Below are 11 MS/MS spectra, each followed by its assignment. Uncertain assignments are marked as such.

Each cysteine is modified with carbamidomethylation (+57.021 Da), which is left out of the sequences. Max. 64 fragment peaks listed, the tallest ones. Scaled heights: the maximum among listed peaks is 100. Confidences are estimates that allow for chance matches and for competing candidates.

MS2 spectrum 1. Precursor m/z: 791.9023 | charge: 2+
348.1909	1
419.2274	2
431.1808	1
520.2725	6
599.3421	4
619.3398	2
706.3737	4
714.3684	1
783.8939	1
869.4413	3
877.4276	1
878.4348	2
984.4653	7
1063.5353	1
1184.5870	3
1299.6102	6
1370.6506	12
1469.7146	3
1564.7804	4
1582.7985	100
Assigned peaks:
- 348.1909: y3
- 419.2274: y4
- 520.2725: y5
- 619.3398: y6
- 706.3737: y7
- 869.4413: y8
- 984.4653: y9
- 1184.5870: y10
- 1299.6102: y11
- 1370.6506: y12
- 1469.7146: y13
- 599.3421: b5
- 714.3684: b6
- 877.4276: b7
- 1063.5353: b9
- 1582.7985: parent
- 431.1808: int. DK[+72.0211]D
Sequence: IVADK[+72.0211]DYSVTANSK [moderate]
Neutral mass: 1581.790 Da

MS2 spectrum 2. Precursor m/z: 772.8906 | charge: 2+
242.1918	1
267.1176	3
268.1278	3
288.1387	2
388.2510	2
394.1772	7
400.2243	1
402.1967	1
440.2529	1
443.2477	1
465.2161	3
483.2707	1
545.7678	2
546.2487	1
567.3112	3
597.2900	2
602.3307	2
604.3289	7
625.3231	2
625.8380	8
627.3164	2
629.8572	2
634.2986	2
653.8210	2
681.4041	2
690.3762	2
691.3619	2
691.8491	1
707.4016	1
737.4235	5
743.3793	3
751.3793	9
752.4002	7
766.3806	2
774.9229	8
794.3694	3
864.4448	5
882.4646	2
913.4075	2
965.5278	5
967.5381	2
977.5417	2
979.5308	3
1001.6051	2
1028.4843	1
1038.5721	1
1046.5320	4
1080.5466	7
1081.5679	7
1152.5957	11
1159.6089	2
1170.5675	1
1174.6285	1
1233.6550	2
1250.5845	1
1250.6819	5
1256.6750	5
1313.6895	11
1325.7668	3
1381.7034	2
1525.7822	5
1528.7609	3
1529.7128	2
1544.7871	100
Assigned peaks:
- 388.2510: y3
- 604.3289: y5
- 965.5278: y7
- 483.2707: y7++
- 1080.5466: y8
- 1250.6819: y10
- 625.8380: y10++
- 1381.7034: y11
- 691.3619: y11++
- 394.1772: b3
- 465.2161: b4
- 794.3694: b6
- 1028.4843: b8
- 1233.6550: y10-NH3
- 267.1176: a2
- 766.3806: a6
Sequence: YMVADK[+86.0368]FSELQK [high]
Mass error: +4.8 ppm
Share of listed intensity explained: 20%
Protein: Serine/threonine-protein phosphatase 2A 65 kDa regulatory subunit A beta isoform (Ppp2r1b, Q7TNP2)
Species: Mus musculus
Neutral mass: 1543.767 Da

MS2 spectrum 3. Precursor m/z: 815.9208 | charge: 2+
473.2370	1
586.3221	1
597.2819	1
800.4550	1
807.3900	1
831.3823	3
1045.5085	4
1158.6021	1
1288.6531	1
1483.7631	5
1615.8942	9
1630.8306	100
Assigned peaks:
- 597.2819: y4
- 831.3823: y6
- 1045.5085: y7
- 1158.6021: y8
- 1483.7631: y11
- 473.2370: b4
- 586.3221: b5
- 800.4550: b6
- 1630.8306: parent
Sequence: FPVEIK[+86.0368]SFYMQR [low]
Neutral mass: 1629.827 Da

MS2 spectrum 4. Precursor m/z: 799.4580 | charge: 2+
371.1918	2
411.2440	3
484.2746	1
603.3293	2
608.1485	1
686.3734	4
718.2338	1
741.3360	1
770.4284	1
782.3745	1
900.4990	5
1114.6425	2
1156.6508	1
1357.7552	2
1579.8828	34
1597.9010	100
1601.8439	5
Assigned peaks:
- 411.2440: y3
- 686.3734: y5
- 900.4990: y6
- 1114.6425: y8
- 371.1918: b3
- 484.2746: b4
- 1597.9010: parent
Sequence: QLELTLK[+86.0368]QFHVR [low]
Neutral mass: 1596.901 Da

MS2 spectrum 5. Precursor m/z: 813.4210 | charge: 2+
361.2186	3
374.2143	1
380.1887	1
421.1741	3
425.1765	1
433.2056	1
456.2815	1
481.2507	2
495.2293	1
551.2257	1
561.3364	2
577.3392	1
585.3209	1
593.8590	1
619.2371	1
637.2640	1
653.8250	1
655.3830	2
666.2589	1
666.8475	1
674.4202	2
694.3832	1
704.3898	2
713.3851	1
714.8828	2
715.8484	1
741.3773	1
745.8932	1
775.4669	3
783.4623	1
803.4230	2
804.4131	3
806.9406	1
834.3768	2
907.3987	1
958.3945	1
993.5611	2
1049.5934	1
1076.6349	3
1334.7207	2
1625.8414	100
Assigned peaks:
- 361.2186: y3
- 561.3364: y5
- 674.4202: y6
- 775.4669: y7
- 1076.6349: y9
- 1334.7207: y11
- 421.1741: b3
- 619.2371: b5-H2O
- 804.4131: parent-H2O++
- 1625.8414: parent
Sequence: YQEESK[+86.0368]TLSLVSR [low]
Neutral mass: 1624.827 Da

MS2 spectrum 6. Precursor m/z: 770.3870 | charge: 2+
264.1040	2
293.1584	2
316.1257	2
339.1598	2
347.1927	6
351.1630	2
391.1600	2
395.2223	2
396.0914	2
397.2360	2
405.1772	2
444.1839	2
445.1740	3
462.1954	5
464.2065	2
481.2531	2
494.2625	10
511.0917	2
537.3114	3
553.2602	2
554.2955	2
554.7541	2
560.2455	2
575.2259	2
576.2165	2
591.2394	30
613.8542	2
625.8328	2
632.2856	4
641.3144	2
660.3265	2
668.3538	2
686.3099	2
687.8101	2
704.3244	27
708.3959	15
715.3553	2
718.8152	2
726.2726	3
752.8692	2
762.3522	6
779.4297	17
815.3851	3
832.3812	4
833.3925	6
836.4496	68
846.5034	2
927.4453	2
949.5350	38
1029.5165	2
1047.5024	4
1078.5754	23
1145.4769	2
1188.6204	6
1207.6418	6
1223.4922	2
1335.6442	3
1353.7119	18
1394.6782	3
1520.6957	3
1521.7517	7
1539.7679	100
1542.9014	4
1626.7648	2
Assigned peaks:
- 347.1927: y3
- 494.2625: y4
- 708.3959: y5
- 779.4297: y6
- 836.4496: y7
- 949.5350: y8
- 1078.5754: y9
- 1353.7119: y11
- 462.1954: b4
- 591.2394: b5
- 704.3244: b6
- 832.3812: b8
- 1188.6204: y10-H2O
- 668.3538: y11-H2O++
- 316.1257: b3-H2O
- 444.1839: b4-H2O
- 445.1740: b4-NH3
- 686.3099: b6-H2O
- 1539.7679: parent
- 391.1600: int. DFQ
- 405.1772: int. FQE
Sequence: ADFQELGAK[+86.0368]FEAK [high]
Mass error: -1.4 ppm
Share of listed intensity explained: 78%
Protein: Multimerin-2 (Mmrn2, A6H6E2)
Species: Mus musculus
Neutral mass: 1538.759 Da

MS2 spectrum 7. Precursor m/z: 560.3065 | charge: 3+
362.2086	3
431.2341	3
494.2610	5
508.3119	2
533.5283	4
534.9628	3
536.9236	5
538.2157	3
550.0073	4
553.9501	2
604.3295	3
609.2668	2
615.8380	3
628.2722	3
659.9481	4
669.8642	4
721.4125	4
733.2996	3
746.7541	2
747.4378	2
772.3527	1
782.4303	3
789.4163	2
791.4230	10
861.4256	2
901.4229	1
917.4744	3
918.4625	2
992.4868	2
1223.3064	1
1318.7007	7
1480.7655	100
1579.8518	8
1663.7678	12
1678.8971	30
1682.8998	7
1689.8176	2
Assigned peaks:
- 604.3295: y5
- 789.4163: y7
- 917.4744: y8
- 615.8380: y10++
- 1480.7655: y12
- 1579.8518: y13
- 362.2086: b3
- 431.2341: b4-H2O
- 494.2610: b8-NH3++
- 1678.8971: parent
Sequence: VVYSVK[+86.0368]QNADDVKK [high]
Mass error: +2.3 ppm
Share of listed intensity explained: 62%
Protein: Laminin subunit beta-1 (Lamb1, P02469)
Species: Mus musculus
Neutral mass: 1677.898 Da

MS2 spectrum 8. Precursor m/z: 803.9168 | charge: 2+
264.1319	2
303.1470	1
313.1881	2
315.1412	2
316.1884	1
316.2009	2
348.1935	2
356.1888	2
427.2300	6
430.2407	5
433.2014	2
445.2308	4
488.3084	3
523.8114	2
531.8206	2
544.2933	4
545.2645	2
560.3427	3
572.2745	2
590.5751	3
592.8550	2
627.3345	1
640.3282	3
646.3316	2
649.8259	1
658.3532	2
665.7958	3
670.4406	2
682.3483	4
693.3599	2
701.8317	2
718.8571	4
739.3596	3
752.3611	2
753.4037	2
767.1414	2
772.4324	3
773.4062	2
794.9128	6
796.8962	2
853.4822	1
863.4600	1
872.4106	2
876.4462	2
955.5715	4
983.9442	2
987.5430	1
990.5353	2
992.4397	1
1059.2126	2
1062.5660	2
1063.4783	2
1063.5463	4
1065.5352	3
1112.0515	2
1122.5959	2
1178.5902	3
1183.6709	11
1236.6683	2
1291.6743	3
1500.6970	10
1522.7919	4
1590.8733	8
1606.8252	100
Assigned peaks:
- 430.2407: y4
- 545.2645: y5
- 658.3532: y6
- 1063.5463: y9
- 1291.6743: y11
- 646.3316: y11++
- 753.4037: y12++
- 316.1884: b2
- 445.2308: b3
- 544.2933: b4
- 1062.5660: b8
- 794.9128: parent-H2O++
Sequence: TK[+86.0368]EVYELLDTPGR [low]
Neutral mass: 1605.819 Da

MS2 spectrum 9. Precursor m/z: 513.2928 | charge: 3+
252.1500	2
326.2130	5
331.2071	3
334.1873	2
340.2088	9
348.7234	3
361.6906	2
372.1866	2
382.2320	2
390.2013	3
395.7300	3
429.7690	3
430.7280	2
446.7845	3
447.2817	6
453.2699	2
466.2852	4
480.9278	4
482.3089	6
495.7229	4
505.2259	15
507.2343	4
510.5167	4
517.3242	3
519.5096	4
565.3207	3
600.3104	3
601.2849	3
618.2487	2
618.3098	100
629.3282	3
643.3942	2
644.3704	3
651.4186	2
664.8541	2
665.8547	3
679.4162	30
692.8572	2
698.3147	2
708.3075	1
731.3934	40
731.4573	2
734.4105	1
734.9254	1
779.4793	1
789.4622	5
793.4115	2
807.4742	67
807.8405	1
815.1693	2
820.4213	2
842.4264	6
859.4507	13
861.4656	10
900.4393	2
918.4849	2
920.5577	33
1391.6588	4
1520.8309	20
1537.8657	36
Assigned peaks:
- 390.2013: y3
- 505.2259: y4
- 618.3098: y5
- 731.3934: y6
- 859.4507: y7
- 679.4162: b5
- 340.2088: b5++
- 807.4742: b6
- 920.5577: b7
- 517.3242: b8++
- 372.1866: y3-H2O
- 601.2849: y5-NH3
- 842.4264: y7-NH3
- 334.1873: b3-H2O
- 331.2071: b5-H2O++
- 789.4622: b6-H2O
- 395.7300: b6-NH3++
- 651.4186: a5
- 779.4793: a6
- 1537.8657: parent
Sequence: LHTIK[+86.0368]QIIDQDK [high]
Mass error: +3.5 ppm
Share of listed intensity explained: 74%
Protein: Tight junction protein 1 (Tjp1, P39447)
Species: Mus musculus
Neutral mass: 1536.857 Da

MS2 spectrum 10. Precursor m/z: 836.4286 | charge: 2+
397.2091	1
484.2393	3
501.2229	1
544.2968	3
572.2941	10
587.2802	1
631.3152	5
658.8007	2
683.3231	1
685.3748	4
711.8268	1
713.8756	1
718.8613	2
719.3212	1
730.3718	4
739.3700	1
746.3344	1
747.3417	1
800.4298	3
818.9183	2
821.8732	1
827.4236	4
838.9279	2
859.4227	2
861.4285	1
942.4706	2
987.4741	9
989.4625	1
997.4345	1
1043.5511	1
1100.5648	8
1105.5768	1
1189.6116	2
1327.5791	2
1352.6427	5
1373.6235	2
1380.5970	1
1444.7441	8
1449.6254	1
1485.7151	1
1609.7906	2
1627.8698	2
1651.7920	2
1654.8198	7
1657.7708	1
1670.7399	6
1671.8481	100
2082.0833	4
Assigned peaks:
- 397.2091: y3
- 484.2393: y4
- 631.3152: y5
- 730.3718: y6
- 859.4227: y7
- 987.4741: y8
- 1100.5648: y9
- 572.2941: b4
- 685.3748: b5
- 942.4706: b7
- 544.2968: a4
- 827.4236: parent-H2O++
- 1671.8481: parent
Sequence: VEEK[+86.0368]IQEVFSSYK [high]
Mass error: +1.4 ppm
Share of listed intensity explained: 68%
Protein: Protein farnesyltransferase subunit beta (Fntb, Q8K2I1)
Species: Mus musculus
Neutral mass: 1670.843 Da

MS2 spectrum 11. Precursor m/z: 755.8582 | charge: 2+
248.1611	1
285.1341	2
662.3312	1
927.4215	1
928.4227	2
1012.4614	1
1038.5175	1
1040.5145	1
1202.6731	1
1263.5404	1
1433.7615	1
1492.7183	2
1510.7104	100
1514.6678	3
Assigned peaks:
- 248.1611: y2
- 1012.4614: y8
- 285.1341: b2
- 662.3312: b4
- 1263.5404: b9
- 1510.7104: parent
Sequence: FHK[+86.0368]YEEDLDTK [low]
Neutral mass: 1509.702 Da

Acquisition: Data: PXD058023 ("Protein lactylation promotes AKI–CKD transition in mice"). The sample derives from Mus musculus. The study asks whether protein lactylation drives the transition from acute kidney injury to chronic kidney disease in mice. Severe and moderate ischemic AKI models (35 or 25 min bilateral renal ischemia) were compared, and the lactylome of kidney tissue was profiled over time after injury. The proteins had been digested by trypsin. Mass spectrometer used: timsTOF Pro. Fragment m/z values are singly charged equivalents where a charge could be assigned, and as recorded otherwise.